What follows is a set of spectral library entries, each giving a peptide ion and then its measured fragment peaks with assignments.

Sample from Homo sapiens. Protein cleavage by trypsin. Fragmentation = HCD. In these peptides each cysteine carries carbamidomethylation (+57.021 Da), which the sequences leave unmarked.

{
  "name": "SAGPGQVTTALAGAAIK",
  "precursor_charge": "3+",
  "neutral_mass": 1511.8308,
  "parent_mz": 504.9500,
  "ions": [[133.061, 100], [120.081, 92], [129.102, 86, "y1-H2O"], [389.182, 85], [131.082, 83, "a2"], [530.330, 78, "y6"], [175.119, 77], [147.113, 72, "y1"], [136.076, 72], [159.113, 71], [260.197, 56, "y2"], [130.087, 56, "y1-NH3"], [459.292, 54, "y5"], [200.103, 52, "int(AGA)"], [283.140, 48, "int(PGQ)"], [199.181, 47], [159.076, 46, "b2"], [101.072, 39, "Q immonium"], [110.072, 38], [643.417, 38, "y7"], [271.140, 38, "int(AGAA)"], [155.082, 34], [201.124, 33], [173.129, 32], [466.252, 31], [245.128, 30], [233.129, 29], [261.123, 29], [409.230, 29], [292.130, 28], [127.087, 27], [226.118, 26, "int(AGP)"], [129.066, 26], [299.061, 24], [157.134, 23], [159.091, 23], [187.108, 22], [102.055, 21], [714.456, 21, "y8"], [183.113, 21], [185.165, 21], [783.428, 21], [356.229, 20], [181.097, 20], [340.160, 19, "int(GPGQ)"], [488.248, 19], [815.497, 19, "y9"], [167.055, 19], [212.103, 18, "int(GPG)"], [498.231, 18, "b6"], [418.995, 18], [359.205, 18], [384.222, 18], [243.144, 17], [227.175, 17], [787.386, 17], [290.159, 17], [170.060, 16], [197.128, 16], [858.424, 16], [331.233, 16, "y3"], [102.092, 15], [209.093, 15], [286.141, 15]]
}
Posterior probability: 0.99

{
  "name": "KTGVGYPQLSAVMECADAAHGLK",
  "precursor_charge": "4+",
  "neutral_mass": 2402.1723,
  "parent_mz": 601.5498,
  "ions": [[201.124, 100], [120.081, 94], [136.076, 64, "Y immonium"], [129.103, 59, "y1-H2O"], [606.326, 54, "b6"], [785.883, 42], [203.121, 42], [226.119, 40], [942.446, 40, "y9"], [147.113, 36, "y1"], [973.512, 36], [104.053, 31, "M immonium"], [1071.485, 28, "y10"], [249.123, 27], [229.119, 26], [711.372, 23, "y7"], [115.087, 23], [831.433, 22, "b8"], [1202.527, 22, "y11"], [159.076, 21], [344.145, 21], [596.342, 20, "y6"], [258.145, 20, "int(TGV)"], [102.055, 19, "E immonium"], [277.118, 19], [697.797, 18], [782.413, 18, "y8"], [110.071, 18, "H immonium"], [130.086, 17, "y1-NH3"], [173.129, 17], [487.287, 15], [454.279, 15, "y4"], [260.197, 15, "y2"], [254.150, 14], [858.475, 14], [231.116, 14], [183.113, 14], [143.118, 14], [730.333, 13, "y14(2+)"], [158.100, 13], [443.262, 13, "b5"], [317.217, 12, "y3"], [786.875, 12, "y15(2+)"], [651.798, 12, "y12(2+) iso1"], [159.091, 12], [972.494, 11], [1006.491, 11], [262.140, 11], [703.386, 11, "b7"], [352.194, 11, "b7(2+)"], [651.302, 11, "y12(2+)"], [215.139, 10], [261.090, 7], [531.351, 7], [721.364, 7], [133.043, 6, "C(cam) immonium"], [341.219, 6], [275.208, 6], [817.408, 6], [695.410, 6], [709.020, 6], [525.315, 6, "y5"], [527.244, 6, "y10-H2O(2+)"], [559.307, 6]]
}
Posterior probability: 0.99